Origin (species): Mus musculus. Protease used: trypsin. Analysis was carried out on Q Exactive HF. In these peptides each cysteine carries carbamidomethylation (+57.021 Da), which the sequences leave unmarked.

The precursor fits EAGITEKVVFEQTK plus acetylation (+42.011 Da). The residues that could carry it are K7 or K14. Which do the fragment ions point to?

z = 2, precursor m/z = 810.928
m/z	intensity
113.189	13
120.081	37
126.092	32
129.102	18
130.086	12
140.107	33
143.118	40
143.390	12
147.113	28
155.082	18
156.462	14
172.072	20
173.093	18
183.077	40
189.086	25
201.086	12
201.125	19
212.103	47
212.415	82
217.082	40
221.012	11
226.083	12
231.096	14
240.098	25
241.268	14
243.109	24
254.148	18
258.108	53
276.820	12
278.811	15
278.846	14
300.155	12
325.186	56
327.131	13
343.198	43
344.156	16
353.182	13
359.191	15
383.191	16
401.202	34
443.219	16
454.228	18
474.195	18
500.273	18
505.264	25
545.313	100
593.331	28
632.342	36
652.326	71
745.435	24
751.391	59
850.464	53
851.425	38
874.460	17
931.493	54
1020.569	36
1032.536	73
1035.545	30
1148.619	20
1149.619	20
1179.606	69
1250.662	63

Compatible with y5 at 652.326, y6 at 751.391 and y7 at 850.464: K7. Not compatible: K14. K7 is the site: EAGITEK[Acetyl]VVFEQTK.

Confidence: near certain
Labelled peaks:
120.081,imm(F)
126.092,imm(K(ac)-NH3)
129.102,y1-H2O
130.086,y1-NH3
143.118,imm(K(ac))
147.113,y1
173.093,a2
183.077,b2-H2O
201.086,b2
240.098,b3-H2O
258.108,b3
343.198,int. AGIT
353.182,b4-H2O
359.191,y3-NH3
383.191,int. TEK[Acetyl]-H2O
401.202,int. TEK[Acetyl]
454.228,b5-H2O
500.273,int. TEK[Acetyl]V
505.264,y4
652.326,y5
751.391,y6
850.464,y7
1020.569,y8
1149.619,y9
1250.662,y10
Further peaks fit a co-eluting peptide: VTNGAFTGEISPGMIK (2+, m/z 811.42): b2 201.125, y5 545.313, y6 632.342, y9 931.493, y10 1032.536, y11 1179.606